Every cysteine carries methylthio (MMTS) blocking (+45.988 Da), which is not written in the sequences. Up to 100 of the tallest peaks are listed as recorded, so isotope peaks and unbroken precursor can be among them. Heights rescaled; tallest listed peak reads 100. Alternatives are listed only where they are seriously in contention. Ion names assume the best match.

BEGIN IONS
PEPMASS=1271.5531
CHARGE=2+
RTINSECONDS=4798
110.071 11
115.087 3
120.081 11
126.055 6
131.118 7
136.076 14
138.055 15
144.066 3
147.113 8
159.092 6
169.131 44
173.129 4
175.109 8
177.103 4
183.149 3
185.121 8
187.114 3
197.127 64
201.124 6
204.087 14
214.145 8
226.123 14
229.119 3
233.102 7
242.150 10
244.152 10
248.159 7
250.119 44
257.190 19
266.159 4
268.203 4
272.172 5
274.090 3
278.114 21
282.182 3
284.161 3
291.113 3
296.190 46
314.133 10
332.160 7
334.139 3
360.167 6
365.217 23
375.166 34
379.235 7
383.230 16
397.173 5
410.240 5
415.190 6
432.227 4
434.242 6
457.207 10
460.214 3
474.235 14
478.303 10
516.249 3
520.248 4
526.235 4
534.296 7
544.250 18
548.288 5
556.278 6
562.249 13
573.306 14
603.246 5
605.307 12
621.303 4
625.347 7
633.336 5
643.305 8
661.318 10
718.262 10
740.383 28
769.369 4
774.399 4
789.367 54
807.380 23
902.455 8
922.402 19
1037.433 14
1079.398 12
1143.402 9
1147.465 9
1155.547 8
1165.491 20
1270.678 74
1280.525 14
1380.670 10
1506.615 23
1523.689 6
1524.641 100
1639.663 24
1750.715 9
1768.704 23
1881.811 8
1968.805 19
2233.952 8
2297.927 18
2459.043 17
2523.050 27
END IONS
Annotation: none
Assignment: no peptide assigned
Measured neutral mass: 2541.092 Da

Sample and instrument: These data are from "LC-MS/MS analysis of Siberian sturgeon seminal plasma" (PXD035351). The sample was taken from Acipenser baerii. Recorded for this sample: material: seminal plasma; treatment: LH-RH injection. The protein sample was treated with trypsin for digestion. The peptides were measured on Orbitrap Exploris 480.